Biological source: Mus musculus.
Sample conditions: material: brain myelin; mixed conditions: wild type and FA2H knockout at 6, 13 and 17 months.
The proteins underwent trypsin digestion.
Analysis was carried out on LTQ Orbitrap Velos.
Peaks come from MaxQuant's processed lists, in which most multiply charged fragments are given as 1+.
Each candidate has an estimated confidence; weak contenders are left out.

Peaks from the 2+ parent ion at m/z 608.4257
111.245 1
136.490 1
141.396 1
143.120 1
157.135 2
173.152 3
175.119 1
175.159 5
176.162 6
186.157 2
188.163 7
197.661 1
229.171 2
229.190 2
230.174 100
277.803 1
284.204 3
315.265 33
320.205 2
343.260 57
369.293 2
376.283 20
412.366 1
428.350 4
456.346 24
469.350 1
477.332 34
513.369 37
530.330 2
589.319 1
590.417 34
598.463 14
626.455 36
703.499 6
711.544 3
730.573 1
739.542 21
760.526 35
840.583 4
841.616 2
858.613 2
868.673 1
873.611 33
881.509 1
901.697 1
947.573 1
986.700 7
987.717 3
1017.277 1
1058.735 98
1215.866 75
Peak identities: y1 +K(tmt) 376.283, y2 +T 477.332, y3 +I 590.417, y4 +I 703.499, y5 +G 760.526, y6 +L 873.611, b1 +(tmt)-L 343.260, b2 +L 456.346, b3 +G 513.369, b4 +I 626.455, b5 +I 739.542, b6 +T 840.583, a1 315.265, a2 428.350, a4 598.463, a5 711.544, parent 1215.866, LGI internal 284.204, cleaved tag 230.174
Best candidate: (tmt)-LLGIITK(tmt) (50%); else (tmt)-LLGLITK(tmt) (50%)
Mass alone cannot separate the I and L versions.
Precursor neutral mass: 1214.837 Da